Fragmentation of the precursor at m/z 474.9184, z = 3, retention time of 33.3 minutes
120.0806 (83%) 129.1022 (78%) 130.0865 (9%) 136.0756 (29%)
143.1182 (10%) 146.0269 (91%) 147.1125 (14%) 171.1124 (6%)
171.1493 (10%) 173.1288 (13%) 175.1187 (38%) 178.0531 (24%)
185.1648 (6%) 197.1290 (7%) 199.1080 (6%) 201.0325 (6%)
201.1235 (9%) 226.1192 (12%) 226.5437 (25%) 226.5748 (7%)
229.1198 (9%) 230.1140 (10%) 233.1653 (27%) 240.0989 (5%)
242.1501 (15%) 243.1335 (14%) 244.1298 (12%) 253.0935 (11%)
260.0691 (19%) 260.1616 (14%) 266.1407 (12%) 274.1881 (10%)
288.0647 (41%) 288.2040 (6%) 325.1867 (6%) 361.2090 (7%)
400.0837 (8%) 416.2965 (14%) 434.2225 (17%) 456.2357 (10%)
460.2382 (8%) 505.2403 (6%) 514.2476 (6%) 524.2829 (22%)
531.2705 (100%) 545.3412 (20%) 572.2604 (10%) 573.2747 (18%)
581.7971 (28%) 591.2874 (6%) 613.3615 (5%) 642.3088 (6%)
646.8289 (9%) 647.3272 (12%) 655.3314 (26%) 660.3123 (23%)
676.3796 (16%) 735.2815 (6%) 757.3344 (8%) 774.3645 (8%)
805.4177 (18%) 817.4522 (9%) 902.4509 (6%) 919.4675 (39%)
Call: LFDKNEMELRK
Assignment confidence: 0.50
Could also be: LFDKNEMEIRK (prob. 0.50)
Precursor neutral mass: 1421.733 Da
Peaks accounted for for the first candidate:
120.0806 immonium F
129.1022 y1-H2O
130.0865 y1-NH3
147.1125 y1
233.1653 a2
244.1298 b4-NH3(2+)
416.2965 y3
460.2382 y7(2+)
505.2403 internal FDKN
524.2829 y8(2+)
545.3412 y4
581.7971 y9(2+)
655.3314 y10(2+)
676.3796 y5
805.4177 y6
919.4675 y7

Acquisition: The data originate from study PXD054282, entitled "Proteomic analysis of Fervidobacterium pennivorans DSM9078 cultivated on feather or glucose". The biological source of the sample is Fervidobacterium pennivorans DSM 9078. The sample: strain: DSM 9078; genome: CP003260. For digestion, trypsin was used. Instrument of acquisition: Orbitrap Exploris 480.